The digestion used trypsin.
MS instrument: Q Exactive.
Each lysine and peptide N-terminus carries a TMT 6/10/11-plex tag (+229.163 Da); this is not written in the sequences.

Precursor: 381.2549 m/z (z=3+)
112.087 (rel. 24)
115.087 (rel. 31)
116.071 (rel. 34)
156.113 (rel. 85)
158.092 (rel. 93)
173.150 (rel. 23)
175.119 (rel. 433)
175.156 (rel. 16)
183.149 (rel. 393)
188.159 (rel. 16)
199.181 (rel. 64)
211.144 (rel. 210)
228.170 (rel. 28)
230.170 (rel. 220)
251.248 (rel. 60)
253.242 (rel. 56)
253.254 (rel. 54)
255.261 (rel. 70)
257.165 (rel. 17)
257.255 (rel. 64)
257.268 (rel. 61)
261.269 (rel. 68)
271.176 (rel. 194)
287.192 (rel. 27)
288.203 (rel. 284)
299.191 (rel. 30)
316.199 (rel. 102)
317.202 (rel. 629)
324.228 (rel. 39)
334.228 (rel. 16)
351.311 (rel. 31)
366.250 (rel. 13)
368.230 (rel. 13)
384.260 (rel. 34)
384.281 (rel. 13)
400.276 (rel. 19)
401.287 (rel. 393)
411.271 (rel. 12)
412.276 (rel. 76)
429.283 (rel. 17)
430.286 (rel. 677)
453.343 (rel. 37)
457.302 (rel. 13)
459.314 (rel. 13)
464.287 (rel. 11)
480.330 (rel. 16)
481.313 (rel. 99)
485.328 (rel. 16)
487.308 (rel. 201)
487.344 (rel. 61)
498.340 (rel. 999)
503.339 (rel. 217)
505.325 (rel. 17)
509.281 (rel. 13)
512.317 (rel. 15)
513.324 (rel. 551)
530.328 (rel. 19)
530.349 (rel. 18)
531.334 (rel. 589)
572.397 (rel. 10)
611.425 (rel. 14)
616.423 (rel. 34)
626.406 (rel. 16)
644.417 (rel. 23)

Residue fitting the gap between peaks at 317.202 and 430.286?
The distance between the peaks is 113.084, which fits the residue mass of leucine or isoleucine (L/I), 113.084.

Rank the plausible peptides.
SLTLPILR [confident, 99%]

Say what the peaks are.
112.087 imm(R-NH3), 158.092 y1-NH3+, 175.119 y1+, 183.149 internal LP-CO, 211.144 internal LP, 230.170 tag ion, 271.176 y2-NH3+, 288.203 y2+, 317.202 b1+, 324.228 internal LPI, 384.260 y3-NH3+, 401.287 y3+, 412.276 b2-H2O+, 430.286 b2+, 480.330 y4-H2O+, 481.313 y4-NH3+, 498.340 y4+, 503.339 a3+, 513.324 b3-H2O+, 531.334 b3+, 611.425 y5+, 616.423 a4+, 626.406 b4-H2O+, 644.417 b4+

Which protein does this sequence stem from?
Legumin B (LEGB, P14594, Pisum sativum), residues 197 to 204; the same sequence is also encoded elsewhere (other genes: 3).